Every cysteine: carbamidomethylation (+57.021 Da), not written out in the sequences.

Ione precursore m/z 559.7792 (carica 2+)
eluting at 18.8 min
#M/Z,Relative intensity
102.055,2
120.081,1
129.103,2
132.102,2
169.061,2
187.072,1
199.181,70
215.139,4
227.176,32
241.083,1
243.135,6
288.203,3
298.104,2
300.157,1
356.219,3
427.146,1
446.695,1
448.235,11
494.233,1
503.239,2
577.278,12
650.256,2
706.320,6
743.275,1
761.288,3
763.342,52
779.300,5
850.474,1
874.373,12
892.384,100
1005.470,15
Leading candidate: LLEGEECRL, 99%
PTMs: only the fixed ones
Molecular formula: C46H79N13O17S
Monoisotopic mass: 1117.5438 Da
Backbone bonds with an ion: 8 of 8
Measured neutral mass: 1117.544 Da
Order not shown by the fragments: none
Fragment assignments:
132.102: y1
288.203: y2
448.235: y3
577.278: y4
706.320: y5
763.342: y6
892.384: y7
446.695: y7^2+
1005.470: y8
503.239: y8^2+
227.176: b2
356.219: b3
494.233: b8^2+
874.373: y7-H2O
199.181: a2
169.061: int. EG-H2O
187.072: int. EG
215.139: int. LE-CO
243.135: int. LE
300.157: int. LEG
102.055: E immonium

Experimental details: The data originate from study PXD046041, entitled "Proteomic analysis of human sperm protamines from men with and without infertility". Taxonomy: Homo sapiens. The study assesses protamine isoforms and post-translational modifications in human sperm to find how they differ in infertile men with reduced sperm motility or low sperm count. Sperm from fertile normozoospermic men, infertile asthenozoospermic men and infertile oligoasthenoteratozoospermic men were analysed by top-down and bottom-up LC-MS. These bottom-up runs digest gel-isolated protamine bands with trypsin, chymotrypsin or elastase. Experimental condition: material: sperm; extract: acid-extracted protamines, gel bands of protamine 1 and 2. Proteolysis was carried out with trypsin. Run on Orbitrap Fusion Lumos.